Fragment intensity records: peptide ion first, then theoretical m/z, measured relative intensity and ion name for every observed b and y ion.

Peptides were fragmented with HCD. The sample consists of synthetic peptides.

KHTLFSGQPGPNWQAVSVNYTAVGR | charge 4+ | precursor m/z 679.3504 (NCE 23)
m/z = 175.119 | rel = 9 | label = y1
m/z = 232.140 | rel = 15 | label = y2
m/z = 252.150 | rel = 7 | label = y5 2+
m/z = 331.209 | rel = 28 | label = y3
m/z = 333.682 | rel = 8 | label = y6 2+
m/z = 390.704 | rel = 11 | label = y7 2+
m/z = 402.246 | rel = 54 | label = y4
m/z = 450.240 | rel = 46 | label = b8 2+
m/z = 484.246 | rel = 11 | label = b13 3+
m/z = 503.294 | rel = 94 | label = y5
m/z = 526.932 | rel = 17 | label = b14 3+
m/z = 550.611 | rel = 35 | label = b15 3+
m/z = 632.825 | rel = 17 | label = b12 2+
m/z = 666.357 | rel = 76 | label = y6
m/z = 725.865 | rel = 24 | label = b13 2+
m/z = 725.875 | rel = 24 | label = y13 2+
m/z = 771.415 | rel = 31 | label = b7
m/z = 780.400 | rel = 100 | label = y7
m/z = 789.894 | rel = 33 | label = b14 2+
m/z = 825.413 | rel = 83 | label = b15 2+
m/z = 828.420 | rel = 14 | label = b23 3+
m/z = 847.428 | rel = 8 | label = b24 3+
m/z = 874.947 | rel = 28 | label = b16 2+
m/z = 879.468 | rel = 30 | label = y8
m/z = 899.473 | rel = 60 | label = b8
m/z = 908.460 | rel = 19 | label = y17 2+
m/z = 918.463 | rel = 20 | label = b17 2+
m/z = 966.500 | rel = 49 | label = y9
m/z = 967.997 | rel = 13 | label = b18 2+
m/z = 1025.019 | rel = 14 | label = b19 2+
m/z = 1065.569 | rel = 15 | label = y10
m/z = 1136.606 | rel = 13 | label = y11

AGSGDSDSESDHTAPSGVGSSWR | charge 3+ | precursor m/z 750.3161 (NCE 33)
m/z = 129.066 | rel = 15 | label = b2
m/z = 175.119 | rel = 5 | label = y1
m/z = 216.098 | rel = 11 | label = b3
m/z = 273.119 | rel = 3 | label = b4
m/z = 361.198 | rel = 3 | label = y2
m/z = 388.146 | rel = 7 | label = b5
m/z = 466.733 | rel = 20 | label = y9 2+
m/z = 535.262 | rel = 5 | label = y4
m/z = 573.203 | rel = 2 | label = b12 2+
m/z = 590.205 | rel = 2 | label = b7
m/z = 592.284 | rel = 28 | label = y5
m/z = 621.305 | rel = 7 | label = y12 2+
m/z = 623.726 | rel = 2 | label = b13 2+
m/z = 691.352 | rel = 5 | label = y6
m/z = 722.334 | rel = 8 | label = y14 2+
m/z = 748.374 | rel = 15 | label = y7
m/z = 786.856 | rel = 3 | label = y15 2+
m/z = 830.372 | rel = 24 | label = y16 2+
m/z = 835.406 | rel = 18 | label = y8
m/z = 887.885 | rel = 15 | label = y17 2+
m/z = 931.401 | rel = 33 | label = y18 2+
m/z = 932.458 | rel = 100 | label = y9
m/z = 988.914 | rel = 18 | label = y19 2+
m/z = 1003.496 | rel = 28 | label = y10
m/z = 1017.425 | rel = 26 | label = y20 2+
m/z = 1060.941 | rel = 11 | label = y21 2+
m/z = 1089.452 | rel = 7 | label = y22 2+
m/z = 1104.543 | rel = 20 | label = y11
m/z = 1241.602 | rel = 5 | label = y12
m/z = 1317.483 | rel = 3 | label = b14
m/z = 1443.661 | rel = 2 | label = y14

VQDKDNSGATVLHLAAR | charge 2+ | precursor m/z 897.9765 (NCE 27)
m/z = 175.119 | rel = 25 | label = y1
m/z = 228.134 | rel = 25 | label = b2
m/z = 317.193 | rel = 29 | label = y3
m/z = 430.277 | rel = 34 | label = y4
m/z = 567.336 | rel = 64 | label = y5
m/z = 586.283 | rel = 43 | label = b5
m/z = 680.420 | rel = 54 | label = y6
m/z = 700.326 | rel = 39 | label = b6
m/z = 726.900 | rel = 100 | label = y14 2+
m/z = 779.489 | rel = 18 | label = y7
m/z = 784.413 | rel = 100 | label = y15 2+
m/z = 848.442 | rel = 18 | label = y16 2+
m/z = 951.573 | rel = 17 | label = y9
m/z = 1008.595 | rel = 39 | label = y10
m/z = 1095.627 | rel = 36 | label = y11
m/z = 1209.670 | rel = 56 | label = y12
m/z = 1228.617 | rel = 24 | label = b12
m/z = 1324.697 | rel = 61 | label = y13
m/z = 1478.760 | rel = 17 | label = b14
m/z = 1567.819 | rel = 17 | label = y15

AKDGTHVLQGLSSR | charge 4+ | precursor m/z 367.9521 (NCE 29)
m/z = 175.095 | rel = 2 | label = y3 2+
m/z = 175.119 | rel = 18 | label = y1
m/z = 200.139 | rel = 4 | label = b2
m/z = 262.151 | rel = 14 | label = y2
m/z = 305.651 | rel = 9 | label = b6 2+
m/z = 315.166 | rel = 1 | label = b3
m/z = 349.183 | rel = 100 | label = y3
m/z = 355.185 | rel = 13 | label = b7 2+
m/z = 411.727 | rel = 10 | label = b8 2+
m/z = 462.267 | rel = 5 | label = y4
m/z = 475.756 | rel = 2 | label = b9 2+
m/z = 504.267 | rel = 6 | label = b10 2+
m/z = 519.289 | rel = 8 | label = y5
m/z = 610.294 | rel = 16 | label = b6
m/z = 709.363 | rel = 9 | label = b7
m/z = 822.447 | rel = 3 | label = b8

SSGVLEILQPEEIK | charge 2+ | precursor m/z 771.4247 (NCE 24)
m/z = 147.113 | rel = 8 | label = y1
m/z = 175.071 | rel = 3 | label = b2
m/z = 232.093 | rel = 20 | label = b3
m/z = 260.197 | rel = 9 | label = y2
m/z = 331.161 | rel = 48 | label = b4
m/z = 389.239 | rel = 5 | label = y3
m/z = 444.245 | rel = 26 | label = b5
m/z = 485.284 | rel = 1 | label = y8 2+
m/z = 518.282 | rel = 2 | label = y4
m/z = 549.806 | rel = 1 | label = y9 2+
m/z = 573.288 | rel = 31 | label = b6
m/z = 606.348 | rel = 6 | label = y10 2+
m/z = 615.335 | rel = 100 | label = y5
m/z = 655.882 | rel = 1 | label = y11 2+
m/z = 684.393 | rel = 1 | label = y12 2+
m/z = 686.372 | rel = 33 | label = b7
m/z = 727.909 | rel = 1 | label = y13 2+
m/z = 743.393 | rel = 47 | label = y6
m/z = 799.456 | rel = 20 | label = b8
m/z = 856.477 | rel = 67 | label = y7
m/z = 927.515 | rel = 16 | label = b9
m/z = 969.562 | rel = 45 | label = y8
m/z = 1024.567 | rel = 1 | label = b10
m/z = 1098.604 | rel = 54 | label = y9
m/z = 1153.610 | rel = 1 | label = b11
m/z = 1211.688 | rel = 53 | label = y10
m/z = 1282.652 | rel = 2 | label = b12
m/z = 1310.757 | rel = 1 | label = y11
m/z = 1367.778 | rel = 2 | label = y12
m/z = 1395.737 | rel = 2 | label = b13

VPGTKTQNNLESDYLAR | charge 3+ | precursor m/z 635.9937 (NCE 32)
m/z = 175.119 | rel = 10 | label = y1
m/z = 197.128 | rel = 5 | label = b2
m/z = 246.156 | rel = 8 | label = y2
m/z = 254.150 | rel = 1 | label = b3
m/z = 359.240 | rel = 8 | label = y3
m/z = 413.725 | rel = 2 | label = b8 2+
m/z = 470.746 | rel = 5 | label = b9 2+
m/z = 522.303 | rel = 35 | label = y4
m/z = 527.288 | rel = 1 | label = b10 2+
m/z = 637.330 | rel = 16 | label = y5
m/z = 712.399 | rel = 1 | label = b7
m/z = 724.362 | rel = 80 | label = y6
m/z = 776.392 | rel = 5 | label = y13 2+
m/z = 826.442 | rel = 4 | label = b8
m/z = 826.916 | rel = 5 | label = y14 2+
m/z = 853.405 | rel = 100 | label = y7
m/z = 855.426 | rel = 27 | label = y15 2+
m/z = 903.953 | rel = 35 | label = y16 2+
m/z = 940.485 | rel = 5 | label = b9
m/z = 966.489 | rel = 24 | label = y8
m/z = 1080.532 | rel = 7 | label = y9
m/z = 1194.575 | rel = 6 | label = y10
m/z = 1322.634 | rel = 4 | label = y11
m/z = 1423.681 | rel = 8 | label = y12

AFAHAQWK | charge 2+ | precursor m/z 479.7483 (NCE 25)
m/z = 147.113 | rel = 19 | label = y1
m/z = 219.113 | rel = 57 | label = b2
m/z = 290.150 | rel = 11 | label = b3
m/z = 313.656 | rel = 1 | label = b6 2+
m/z = 333.192 | rel = 17 | label = y2
m/z = 335.177 | rel = 50 | label = y5 2+
m/z = 370.696 | rel = 100 | label = y6 2+
m/z = 406.696 | rel = 1 | label = b7 2+
m/z = 427.209 | rel = 14 | label = b4
m/z = 444.230 | rel = 57 | label = y7 2+
m/z = 461.251 | rel = 9 | label = y3
m/z = 498.246 | rel = 10 | label = b5
m/z = 532.288 | rel = 40 | label = y4
m/z = 626.305 | rel = 15 | label = b6
m/z = 669.347 | rel = 34 | label = y5
m/z = 740.384 | rel = 54 | label = y6
m/z = 812.384 | rel = 10 | label = b7
m/z = 887.452 | rel = 3 | label = y7

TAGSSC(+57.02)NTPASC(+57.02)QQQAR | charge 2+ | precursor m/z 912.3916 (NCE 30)
m/z = 173.092 | rel = 4 | label = b2
m/z = 175.119 | rel = 4 | label = y1
m/z = 246.156 | rel = 6 | label = y2
m/z = 374.215 | rel = 6 | label = y3
m/z = 502.273 | rel = 5 | label = y4
m/z = 523.246 | rel = 4 | label = y9 2+
m/z = 630.332 | rel = 7 | label = y5
m/z = 779.299 | rel = 8 | label = b8
m/z = 790.362 | rel = 7 | label = y6
m/z = 877.394 | rel = 20 | label = y7
m/z = 948.432 | rel = 6 | label = y8
m/z = 1045.484 | rel = 100 | label = y9
m/z = 1146.532 | rel = 12 | label = y10
m/z = 1260.575 | rel = 11 | label = y11
m/z = 1420.606 | rel = 10 | label = y12

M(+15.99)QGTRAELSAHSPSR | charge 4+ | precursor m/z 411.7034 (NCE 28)
m/z = 175.119 | rel = 16 | label = y1
m/z = 180.106 | rel = 10 | label = y3 2+
m/z = 223.622 | rel = 11 | label = y4 2+
m/z = 262.151 | rel = 7 | label = y2
m/z = 276.101 | rel = 8 | label = b2
m/z = 292.151 | rel = 29 | label = y5 2+
m/z = 327.670 | rel = 8 | label = y6 2+
m/z = 359.204 | rel = 86 | label = y3
m/z = 371.186 | rel = 30 | label = y7 2+
m/z = 400.193 | rel = 9 | label = b11 3+
m/z = 404.214 | rel = 4 | label = y11 3+
m/z = 427.728 | rel = 18 | label = y8 2+
m/z = 437.897 | rel = 14 | label = y12 3+
m/z = 446.236 | rel = 100 | label = y4
m/z = 452.221 | rel = 3 | label = b8 2+
m/z = 456.904 | rel = 83 | label = y13 3+
m/z = 490.565 | rel = 8 | label = b14 3+
m/z = 492.249 | rel = 7 | label = y9 2+
m/z = 499.590 | rel = 28 | label = y14 3+
m/z = 527.767 | rel = 4 | label = y10 2+
m/z = 531.256 | rel = 5 | label = b10 2+
m/z = 583.295 | rel = 14 | label = y5
m/z = 654.332 | rel = 4 | label = y6
m/z = 656.342 | rel = 3 | label = y12 2+
m/z = 741.364 | rel = 4 | label = y7

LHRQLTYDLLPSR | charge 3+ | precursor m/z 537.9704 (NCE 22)
m/z = 175.119 | rel = 3 | label = y1
m/z = 180.106 | rel = 8 | label = y3 2+
m/z = 236.648 | rel = 4 | label = y4 2+
m/z = 251.150 | rel = 12 | label = b2
m/z = 262.151 | rel = 1 | label = y2
m/z = 268.159 | rel = 1 | label = b4 2+
m/z = 324.701 | rel = 14 | label = b5 2+
m/z = 359.204 | rel = 100 | label = y3
m/z = 375.224 | rel = 40 | label = b6 2+
m/z = 407.251 | rel = 1 | label = b3
m/z = 432.235 | rel = 6 | label = y7 2+
m/z = 456.756 | rel = 26 | label = b7 2+
m/z = 472.288 | rel = 43 | label = y4
m/z = 482.759 | rel = 1 | label = y8 2+
m/z = 514.270 | rel = 80 | label = b8 2+
m/z = 535.310 | rel = 1 | label = b4
m/z = 570.812 | rel = 99 | label = b9 2+
m/z = 585.372 | rel = 32 | label = y5
m/z = 627.354 | rel = 56 | label = b10 2+
m/z = 648.394 | rel = 6 | label = b5
m/z = 681.380 | rel = 28 | label = y11 2+
m/z = 700.399 | rel = 34 | label = y6
m/z = 749.442 | rel = 8 | label = b6
m/z = 749.910 | rel = 8 | label = y12 2+
m/z = 863.462 | rel = 21 | label = y7
m/z = 912.505 | rel = 4 | label = b7
m/z = 964.510 | rel = 7 | label = y8
m/z = 1027.532 | rel = 6 | label = b8
m/z = 1140.616 | rel = 5 | label = b9
m/z = 1253.700 | rel = 2 | label = b10

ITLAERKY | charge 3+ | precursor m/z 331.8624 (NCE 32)
m/z = 182.081 | rel = 2 | label = y1
m/z = 215.139 | rel = 9 | label = b2
m/z = 310.176 | rel = 5 | label = y2
m/z = 333.682 | rel = 6 | label = y5 2+
m/z = 390.224 | rel = 5 | label = y6 2+
m/z = 440.748 | rel = 1 | label = y7 2+
m/z = 466.277 | rel = 10 | label = y3
m/z = 595.320 | rel = 18 | label = y4
m/z = 666.357 | rel = 100 | label = y5
m/z = 779.441 | rel = 8 | label = y6

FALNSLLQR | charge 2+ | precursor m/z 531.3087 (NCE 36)
m/z = 175.119 | rel = 21 | label = y1
m/z = 219.113 | rel = 67 | label = b2
m/z = 303.178 | rel = 12 | label = y2
m/z = 332.197 | rel = 3 | label = b3
m/z = 365.714 | rel = 1 | label = y6 2+
m/z = 416.262 | rel = 26 | label = y3
m/z = 422.256 | rel = 1 | label = y7 2+
m/z = 446.240 | rel = 1 | label = b4
m/z = 529.346 | rel = 20 | label = y4
m/z = 533.272 | rel = 1 | label = b5
m/z = 616.378 | rel = 52 | label = y5
m/z = 730.421 | rel = 100 | label = y6
m/z = 843.505 | rel = 75 | label = y7
m/z = 914.542 | rel = 27 | label = y8

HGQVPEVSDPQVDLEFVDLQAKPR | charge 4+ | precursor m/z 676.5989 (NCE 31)
m/z = 175.119 | rel = 9 | label = y1
m/z = 195.088 | rel = 5 | label = b2
m/z = 260.137 | rel = 5 | label = b5 2+
m/z = 272.172 | rel = 22 | label = y2
m/z = 323.146 | rel = 19 | label = b3
m/z = 324.659 | rel = 6 | label = b6 2+
m/z = 356.727 | rel = 5 | label = y6 2+
m/z = 374.193 | rel = 8 | label = b7 2+
m/z = 400.267 | rel = 5 | label = y3
m/z = 414.240 | rel = 4 | label = y7 2+
m/z = 417.709 | rel = 5 | label = b8 2+
m/z = 422.215 | rel = 95 | label = b4
m/z = 463.775 | rel = 6 | label = y8 2+
m/z = 471.304 | rel = 9 | label = y4
m/z = 519.267 | rel = 5 | label = b5
m/z = 537.309 | rel = 9 | label = y9 2+
m/z = 553.302 | rel = 4 | label = y14 3+
m/z = 585.653 | rel = 89 | label = y15 3+
m/z = 599.362 | rel = 12 | label = y5
m/z = 601.830 | rel = 15 | label = y10 2+
m/z = 648.310 | rel = 100 | label = b6
m/z = 658.372 | rel = 18 | label = y11 2+
m/z = 712.446 | rel = 11 | label = y6
m/z = 715.886 | rel = 26 | label = y12 2+
m/z = 747.378 | rel = 22 | label = b7
m/z = 761.394 | rel = 9 | label = y20 3+
m/z = 765.420 | rel = 41 | label = y13 2+
m/z = 827.473 | rel = 22 | label = y7
m/z = 829.449 | rel = 19 | label = y14 2+
m/z = 834.410 | rel = 7 | label = b8
m/z = 877.975 | rel = 81 | label = y15 2+
m/z = 926.542 | rel = 11 | label = y8
m/z = 935.489 | rel = 18 | label = y16 2+
m/z = 949.437 | rel = 41 | label = b9
m/z = 979.005 | rel = 12 | label = y17 2+
m/z = 1073.610 | rel = 15 | label = y9